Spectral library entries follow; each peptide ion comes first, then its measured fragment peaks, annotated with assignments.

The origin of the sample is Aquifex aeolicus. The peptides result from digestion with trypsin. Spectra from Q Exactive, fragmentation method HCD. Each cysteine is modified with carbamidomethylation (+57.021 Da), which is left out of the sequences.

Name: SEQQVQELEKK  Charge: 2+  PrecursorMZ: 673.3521
228.134 <1.000> 1118.524 <0.530> 1019.464 <0.475> 175.119 <0.273> 873.508 <0.271>(y7)
820.374 <0.267> 664.836 <0.244>(precursor-17^2+) 290.145 <0.238> 774.439 <0.235>(y6) 275.208 <0.235>(y2)
327.204 <0.233> 217.082 <0.231>(b2) 189.087 <0.223>(a2) 1001.566 <0.223>(y8) 239.114 <0.212>
806.337 <0.211> 211.108 <0.209> 1119.543 <0.199> 663.772 <0.190> 735.297 <0.182>
948.437 <0.161> 992.409 <0.152> 1082.244 <0.148> 931.398 <0.137> 646.376 <0.129>(y5)
821.390 <0.125> 517.337 <0.116>(y4) 628.273 <0.114> 1111.246 <0.114> 556.812 <0.113>
356.221 <0.112> 473.204 <0.104>(b4)
Conf.: 0.99

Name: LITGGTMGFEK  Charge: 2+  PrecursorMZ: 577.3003
927.424 <1.000>(y9) 199.181 <0.806>(a2) 826.376 <0.248>(y8) 355.070 <0.233> 227.175 <0.198>(b2)
480.245 <0.123>(y4) 769.354 <0.102>(y7) 495.766 <0.078> 611.284 <0.077>(y5) 893.473 <0.069>
285.010 <0.064> 746.404 <0.064> 909.413 <0.057>(y9-18) 299.061 <0.057> 239.095 <0.055>
1040.511 <0.053>(y10) 423.224 <0.052>(y3) 937.410 <0.044> 511.754 <0.039>(y10-18^2+) 634.264 <0.038>
712.334 <0.037>(y6) 159.077 <0.034>(int. TG) 276.156 <0.034>(y2) 258.145 <0.032>(y2-18) 763.304 <0.032>
217.134 <0.029> 233.130 <0.028> 215.139 <0.026>(int. IT) 990.529 <0.026> 487.199 <0.025>
781.314 <0.025> 568.294 <0.024>(precursor-18^2+) 882.504 <0.024> 652.277 <0.024> 244.166 <0.023>
455.210 <0.021>(y9-18^2+) 261.123 <0.020> 221.084 <0.019> 418.995 <0.019> 415.037 <0.019>
299.135 <0.019> 328.222 <0.018>(b3) 883.395 <0.018> 310.213 <0.016>(b3-18) 187.144 <0.016>(int. IT-28)
211.144 <0.016> 835.544 <0.015> 183.112 <0.015> 240.134 <0.015> 373.078 <0.015>
245.128 <0.015> 624.279 <0.014> 891.410 <0.014> 183.149 <0.014> 742.495 <0.014>
216.098 <0.014>(int. TGG) 672.373 <0.014> 167.055 <0.013> 505.211 <0.013> 808.372 <0.013>(y8-18)
169.133 <0.013> 659.375 <0.013> 246.181 <0.013> 525.750 <0.013>
Conf.: 0.99

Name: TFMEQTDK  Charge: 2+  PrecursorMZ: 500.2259
221.128 <1.000>(a2) 751.328 <0.786>(y6) 249.124 <0.253>(b2) 363.187 <0.183>(y3) 620.291 <0.153>(y5)
175.119 <0.145> 586.361 <0.130> 898.403 <0.114>(y7) 491.243 <0.111>(y4) 619.322 <0.108>
260.197 <0.107> 255.145 <0.103> 294.180 <0.078> 183.114 <0.076> 201.124 <0.072>
Conf.: 0.99

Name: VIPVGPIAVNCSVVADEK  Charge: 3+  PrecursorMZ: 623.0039
185.165 <1.000>(a2) 213.123 <0.934> 535.324 <0.883>(int. PVGPIA) 561.290 <0.729>(y5) 747.380 <0.540>(y7)
1021.463 <0.532>(y9) 660.358 <0.494>(y6) 634.391 <0.448> 464.286 <0.447>(int. PVGPI) 276.155 <0.444>(y2)
462.222 <0.440>(y4) 244.165 <0.392> 213.158 <0.384>(b2) 907.416 <0.352>(y8) 169.133 <0.339>
215.138 <0.315> 197.128 <0.301> 789.447 <0.298> 268.166 <0.272>(int. GPI) 748.403 <0.257>
258.144 <0.249>(y2-18) 959.547 <0.242> 507.329 <0.239> 155.081 <0.205> 438.273 <0.200>
187.144 <0.199> 173.128 <0.199> 185.129 <0.194> 183.148 <0.194> 254.150 <0.192>(int. PVG)
679.847 <0.192> 391.180 <0.191>(y3) 243.133 <0.189> 706.354 <0.188> 175.119 <0.186>
730.366 <0.183>(y7-17) 339.203 <0.181>(int. GPIA) 1191.559 <0.170>(y11) 171.112 <0.170> 688.402 <0.167>
932.543 <0.167> 314.171 <0.167> 201.123 <0.149> 1121.527 <0.147>(y10 isotope) 1001.488 <0.146>
828.428 <0.145> 937.520 <0.144> 1073.544 <0.141> 393.248 <0.141> 833.416 <0.140>
575.312 <0.139> 1120.526 <0.139>(y10) 159.091 <0.138> 744.369 <0.135> 884.882 <0.135>
185.092 <0.135> 741.479 <0.134> 257.140 <0.133> 572.264 <0.131> 317.701 <0.130>
214.118 <0.128> 936.500 <0.126> 884.398 <0.120> 851.440 <0.119>
Conf.: 0.99

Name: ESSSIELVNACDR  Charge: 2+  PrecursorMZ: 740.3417
976.449 <1.000>(y8) 299.061 <0.805> 847.406 <0.591>(y7) 635.256 <0.532>(y5) 734.323 <0.504>(y6)
359.029 <0.400> 415.037 <0.232> 373.136 <0.227>(b4-18) 175.119 <0.207>(y1) 1089.541 <0.189>(y9)
167.055 <0.184> 355.125 <0.152> 337.115 <0.136> 1176.563 <0.133>(y10) 486.218 <0.126>(b5-18)
355.070 <0.113> 468.211 <0.108> 239.094 <0.101> 440.213 <0.095> 344.975 <0.093>
225.043 <0.092> 521.217 <0.089>(y4) 1263.594 <0.088>(y11) 199.071 <0.087>(b2-18) 615.260 <0.082>(b6-18)
189.086 <0.079>(a2) 281.054 <0.076> 450.178 <0.074>(y3) 458.225 <0.073> 743.635 <0.070>
221.083 <0.070> 243.134 <0.069>(int. IE) 429.090 <0.066> 286.102 <0.066>(b3-18) 851.825 <0.061>
289.988 <0.059> 173.129 <0.053>(int. SI-28) 201.123 <0.048>(int. SI) 217.080 <0.043>(b2)
Conf.: 0.99

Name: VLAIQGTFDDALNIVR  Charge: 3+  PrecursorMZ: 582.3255
501.314 <1.000>(y4) 614.398 <0.602>(y5) 276.101 <0.511> 185.164 <0.375>(a2) 213.159 <0.375>(b2)
284.196 <0.328>(b3) 915.489 <0.305>(y8) 800.461 <0.299>(y7) 175.119 <0.284>(y1) 685.437 <0.281>(y6)
274.187 <0.252>(y2) 387.272 <0.222>(y3) 157.134 <0.188>(int. LA-28) 228.134 <0.178>(int. LN) 710.491 <0.173>
1062.550 <0.153>(y9) 200.139 <0.151>(int. LN-28) 179.048 <0.128> 938.602 <0.120> 484.287 <0.107>(y4-17)
185.129 <0.104>(int. LA) 525.337 <0.089>(b5) 598.389 <0.086> 1220.628 <0.084>(y11) 263.102 <0.084>(int. FD)
313.187 <0.082>(int. AIQ) 397.281 <0.082>(b4) 512.282 <0.081> 257.161 <0.076>(y2-17) 378.129 <0.076>(int. FDD)
1060.534 <0.075>(b10) 664.260 <0.072> 171.112 <0.069> 242.150 <0.068>(int. IQ) 369.286 <0.067>(a4)
263.138 <0.067> 1131.569 <0.061>(b11) 574.297 <0.061> 343.161 <0.061> 201.123 <0.057>
576.293 <0.057> 302.098 <0.057>(int. DDA) 341.220 <0.056>(int. LNI) 823.578 <0.054> 187.144 <0.054>
412.255 <0.053>(int. ALNI) 390.209 <0.053> 159.076 <0.051>(int. GT) 665.406 <0.050> 155.081 <0.049>
597.369 <0.049>(y5-17) 215.139 <0.048> 805.381 <0.048> 1202.604 <0.047> 773.426 <0.046>
183.112 <0.045> 269.125 <0.045>(int. QGT-18) 294.181 <0.044> 287.137 <0.043>(int. QGT) 898.477 <0.042>
530.327 <0.042> 402.246 <0.041> 804.383 <0.041> 665.838 <0.041>(y12-18^2+)
Conf.: 0.99